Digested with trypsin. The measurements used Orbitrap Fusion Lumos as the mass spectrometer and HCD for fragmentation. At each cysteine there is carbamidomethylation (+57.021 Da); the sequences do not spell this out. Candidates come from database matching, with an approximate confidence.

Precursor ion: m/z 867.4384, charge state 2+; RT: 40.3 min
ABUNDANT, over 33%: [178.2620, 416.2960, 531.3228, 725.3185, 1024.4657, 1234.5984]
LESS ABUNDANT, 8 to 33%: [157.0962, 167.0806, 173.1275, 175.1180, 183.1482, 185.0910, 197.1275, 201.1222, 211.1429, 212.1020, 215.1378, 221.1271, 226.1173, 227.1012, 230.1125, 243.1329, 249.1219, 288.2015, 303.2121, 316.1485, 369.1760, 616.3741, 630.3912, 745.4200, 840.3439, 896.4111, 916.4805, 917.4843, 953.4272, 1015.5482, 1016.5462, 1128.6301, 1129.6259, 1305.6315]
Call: ISLDAPIALDGYESNR
Certainty: 0.99
Modified residues: none | Monoisotopic mass: 1732.8632 Da | Precursor mass error: -0.5 ppm | Intensity explained: 36% | Cleavages seen: 8 of 15 | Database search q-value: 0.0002 | Observed mass: 1732.862 Da | Order not fixed by the main ion series: I1-S2, L3-D4, P6-I7, G11-N15
Identified fragments:
mz,ion
173.13,a(2)
175.12,y(1)
201.12,b(2)
316.15,SLD internal
725.32,y(6)
840.34,y(7)
953.43,y(8)
1024.47,y(9)
1234.60,y(11)
1305.63,y(12)